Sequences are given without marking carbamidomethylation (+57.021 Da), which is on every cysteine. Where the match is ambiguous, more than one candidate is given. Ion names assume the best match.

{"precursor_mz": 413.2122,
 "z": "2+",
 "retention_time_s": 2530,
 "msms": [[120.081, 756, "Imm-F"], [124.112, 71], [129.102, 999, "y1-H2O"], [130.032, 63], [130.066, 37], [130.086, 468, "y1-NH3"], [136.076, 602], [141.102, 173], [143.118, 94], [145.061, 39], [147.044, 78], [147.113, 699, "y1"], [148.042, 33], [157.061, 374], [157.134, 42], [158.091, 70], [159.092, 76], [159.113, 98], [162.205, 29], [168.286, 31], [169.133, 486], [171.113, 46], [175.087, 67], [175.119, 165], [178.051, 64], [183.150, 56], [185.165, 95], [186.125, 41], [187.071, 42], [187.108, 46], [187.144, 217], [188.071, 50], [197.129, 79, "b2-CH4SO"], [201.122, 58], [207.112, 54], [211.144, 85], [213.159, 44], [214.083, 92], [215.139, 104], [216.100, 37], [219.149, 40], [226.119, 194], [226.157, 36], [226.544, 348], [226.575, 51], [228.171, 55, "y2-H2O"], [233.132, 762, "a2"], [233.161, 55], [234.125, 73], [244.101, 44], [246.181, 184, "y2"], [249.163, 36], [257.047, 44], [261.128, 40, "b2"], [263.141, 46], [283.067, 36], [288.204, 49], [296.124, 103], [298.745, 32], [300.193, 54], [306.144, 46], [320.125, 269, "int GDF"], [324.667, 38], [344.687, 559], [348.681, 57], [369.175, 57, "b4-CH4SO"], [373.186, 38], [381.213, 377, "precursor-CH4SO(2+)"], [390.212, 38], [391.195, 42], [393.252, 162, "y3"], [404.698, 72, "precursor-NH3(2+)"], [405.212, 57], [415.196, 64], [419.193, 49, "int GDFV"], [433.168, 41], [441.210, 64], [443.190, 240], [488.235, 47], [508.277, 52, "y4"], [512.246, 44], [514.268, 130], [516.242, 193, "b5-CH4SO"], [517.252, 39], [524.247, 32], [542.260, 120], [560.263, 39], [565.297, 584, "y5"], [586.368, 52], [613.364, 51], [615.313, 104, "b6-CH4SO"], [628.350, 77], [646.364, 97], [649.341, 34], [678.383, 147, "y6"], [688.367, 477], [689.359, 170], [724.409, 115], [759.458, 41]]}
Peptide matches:
- M[+15.9949]IGDFVK [confident, 99%]
Modified residues: oxidation on M1 | Theoretical neutral mass: 824.4102 Da | Precursor error: -0.5 ppm | Matched intensity: 44% | Bonds covered: 6 of 6 | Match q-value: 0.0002 | Measured neutral mass: 824.410 Da

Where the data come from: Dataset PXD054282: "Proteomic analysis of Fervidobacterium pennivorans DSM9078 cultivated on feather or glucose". Derived from Fervidobacterium pennivorans DSM 9078. Experimental condition: strain: DSM 9078; genome: CP003260. Enzymatic digestion was performed using trypsin. Run on Orbitrap Exploris 480.